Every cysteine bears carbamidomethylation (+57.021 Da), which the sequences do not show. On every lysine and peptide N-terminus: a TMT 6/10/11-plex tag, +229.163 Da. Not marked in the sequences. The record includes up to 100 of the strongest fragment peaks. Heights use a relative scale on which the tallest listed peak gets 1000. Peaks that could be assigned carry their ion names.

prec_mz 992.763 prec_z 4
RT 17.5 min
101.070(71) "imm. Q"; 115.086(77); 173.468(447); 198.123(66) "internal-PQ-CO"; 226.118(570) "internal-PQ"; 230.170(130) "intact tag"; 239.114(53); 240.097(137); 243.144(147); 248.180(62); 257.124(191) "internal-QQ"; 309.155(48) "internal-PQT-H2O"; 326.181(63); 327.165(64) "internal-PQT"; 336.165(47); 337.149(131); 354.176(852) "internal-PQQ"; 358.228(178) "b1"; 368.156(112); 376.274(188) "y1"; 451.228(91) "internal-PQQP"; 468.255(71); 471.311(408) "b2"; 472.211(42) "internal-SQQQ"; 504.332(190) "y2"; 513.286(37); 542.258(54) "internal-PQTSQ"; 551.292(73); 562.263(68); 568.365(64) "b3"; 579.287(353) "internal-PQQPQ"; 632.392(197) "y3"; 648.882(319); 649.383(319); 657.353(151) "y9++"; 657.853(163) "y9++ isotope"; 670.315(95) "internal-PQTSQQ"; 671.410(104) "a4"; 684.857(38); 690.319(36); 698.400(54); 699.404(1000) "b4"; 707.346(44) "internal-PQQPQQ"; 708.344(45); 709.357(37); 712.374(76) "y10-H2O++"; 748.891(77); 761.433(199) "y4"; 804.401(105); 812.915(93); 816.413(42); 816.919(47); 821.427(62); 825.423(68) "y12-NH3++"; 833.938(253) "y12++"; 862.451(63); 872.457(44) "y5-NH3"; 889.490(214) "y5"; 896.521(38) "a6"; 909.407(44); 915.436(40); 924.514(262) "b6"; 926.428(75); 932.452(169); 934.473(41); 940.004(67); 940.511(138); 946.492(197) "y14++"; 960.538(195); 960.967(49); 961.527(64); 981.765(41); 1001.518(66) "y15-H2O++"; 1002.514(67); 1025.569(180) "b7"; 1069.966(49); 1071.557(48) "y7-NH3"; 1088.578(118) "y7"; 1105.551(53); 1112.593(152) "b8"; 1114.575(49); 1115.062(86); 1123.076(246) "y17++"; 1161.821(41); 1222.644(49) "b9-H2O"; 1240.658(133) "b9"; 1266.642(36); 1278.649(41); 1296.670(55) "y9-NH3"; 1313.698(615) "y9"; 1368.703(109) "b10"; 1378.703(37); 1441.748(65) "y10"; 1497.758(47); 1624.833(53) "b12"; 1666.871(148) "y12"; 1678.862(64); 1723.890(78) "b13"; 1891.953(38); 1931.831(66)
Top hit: QLPMPQTSQQQQVPQQPQPQQPQQAQEQQK
ID confidence: 99%
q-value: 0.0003 | Protein: ATP-dependent RNA helicase DHH1 (CTHT_0018310, G0S2S5) | Residues: 438-467 | Species: Chaetomium thermophilum | Observed mass: 3967.023 Da

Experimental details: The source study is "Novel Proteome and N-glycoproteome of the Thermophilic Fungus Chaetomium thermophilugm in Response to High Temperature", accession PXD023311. The origin of the sample is Thermochaetoides thermophila. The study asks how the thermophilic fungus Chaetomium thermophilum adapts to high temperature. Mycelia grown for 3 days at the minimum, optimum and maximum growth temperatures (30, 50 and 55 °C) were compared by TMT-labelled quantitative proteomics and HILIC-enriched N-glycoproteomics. Sample details: strain: CGMCC 3.17990; material: mycelium; medium: CCM medium; time: 3 days growth; temperature: 30, 50 and 55 °C mixed in one TMT set; fraction: 4. Protease: trypsin. Instrument: Q Exactive Plus, HCD.